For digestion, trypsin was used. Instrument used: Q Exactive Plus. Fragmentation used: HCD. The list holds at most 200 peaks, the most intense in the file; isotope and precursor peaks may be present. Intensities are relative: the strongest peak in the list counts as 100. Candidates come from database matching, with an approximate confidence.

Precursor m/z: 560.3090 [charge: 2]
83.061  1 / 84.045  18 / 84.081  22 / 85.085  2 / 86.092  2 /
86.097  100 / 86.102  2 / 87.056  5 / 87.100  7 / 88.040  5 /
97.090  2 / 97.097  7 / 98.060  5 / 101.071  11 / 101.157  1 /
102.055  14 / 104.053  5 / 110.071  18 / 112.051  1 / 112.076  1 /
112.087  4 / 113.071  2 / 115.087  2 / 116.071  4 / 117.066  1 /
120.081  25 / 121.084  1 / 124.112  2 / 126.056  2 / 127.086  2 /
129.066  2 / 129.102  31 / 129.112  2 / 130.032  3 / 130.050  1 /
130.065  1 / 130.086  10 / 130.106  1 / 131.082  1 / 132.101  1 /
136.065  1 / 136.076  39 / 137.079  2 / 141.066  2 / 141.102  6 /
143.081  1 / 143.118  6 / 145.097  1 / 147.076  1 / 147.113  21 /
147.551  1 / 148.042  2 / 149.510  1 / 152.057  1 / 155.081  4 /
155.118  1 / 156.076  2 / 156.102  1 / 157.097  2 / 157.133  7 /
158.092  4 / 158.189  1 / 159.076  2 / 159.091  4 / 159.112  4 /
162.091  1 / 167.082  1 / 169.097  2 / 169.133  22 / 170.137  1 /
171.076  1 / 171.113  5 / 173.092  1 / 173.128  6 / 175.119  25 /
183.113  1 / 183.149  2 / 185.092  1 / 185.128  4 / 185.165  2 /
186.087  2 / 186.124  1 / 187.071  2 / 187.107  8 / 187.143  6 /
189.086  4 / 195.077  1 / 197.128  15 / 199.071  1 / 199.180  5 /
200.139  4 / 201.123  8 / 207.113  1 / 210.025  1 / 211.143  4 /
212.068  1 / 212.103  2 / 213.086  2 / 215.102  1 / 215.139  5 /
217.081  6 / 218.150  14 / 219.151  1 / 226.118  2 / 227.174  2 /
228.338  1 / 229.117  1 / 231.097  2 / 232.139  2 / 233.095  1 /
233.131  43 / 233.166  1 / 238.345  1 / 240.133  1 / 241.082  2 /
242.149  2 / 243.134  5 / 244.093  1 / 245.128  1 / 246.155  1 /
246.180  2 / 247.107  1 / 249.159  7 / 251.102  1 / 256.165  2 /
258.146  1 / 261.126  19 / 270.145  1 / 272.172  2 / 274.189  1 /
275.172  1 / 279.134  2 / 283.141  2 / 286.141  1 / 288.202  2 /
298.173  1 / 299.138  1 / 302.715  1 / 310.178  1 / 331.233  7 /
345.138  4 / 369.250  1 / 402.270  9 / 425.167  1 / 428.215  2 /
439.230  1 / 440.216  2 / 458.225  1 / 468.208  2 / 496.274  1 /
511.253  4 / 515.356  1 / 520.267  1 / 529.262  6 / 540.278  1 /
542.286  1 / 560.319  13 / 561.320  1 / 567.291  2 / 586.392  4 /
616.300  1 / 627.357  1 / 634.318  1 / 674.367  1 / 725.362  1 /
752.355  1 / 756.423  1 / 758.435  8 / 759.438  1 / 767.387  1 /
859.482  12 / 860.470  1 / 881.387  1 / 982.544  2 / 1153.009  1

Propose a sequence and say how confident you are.
M[Oxidation]LTGDALAIAK
Assignment confidence: 0.99

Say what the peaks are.
84.081 [immonium K-NH3], 85.085 [immonium K-NH3 iso1], 86.097 [immonium L/I], 87.100 [immonium L/I iso1], 88.040 [immonium D], 104.053 [immonium M], 129.102 [y1-H2O], 130.086 [y1-NH3], 147.113 [y1], 197.128 [b2-CH4SO], 200.139 [y2-H2O], 201.123 [y2-NH3], 218.150 [y2], 219.151 [y2 iso1], 233.131 [a2], 244.093 [int GDA], 256.165 [int ALA], 261.126 [b2], 298.173 [b3-CH4SO], 331.233 [y3], 345.138 [int TGDA], 369.250 [int ALAI], 402.270 [y4], 515.356 [y5], 586.392 [y6], 758.435 [y8], 759.438 [y8 iso1], 859.482 [y9]

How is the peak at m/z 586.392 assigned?
The peak at m/z 586.392 comes from y6, that is, the last 6 residues (ALAIAK), charge 1+.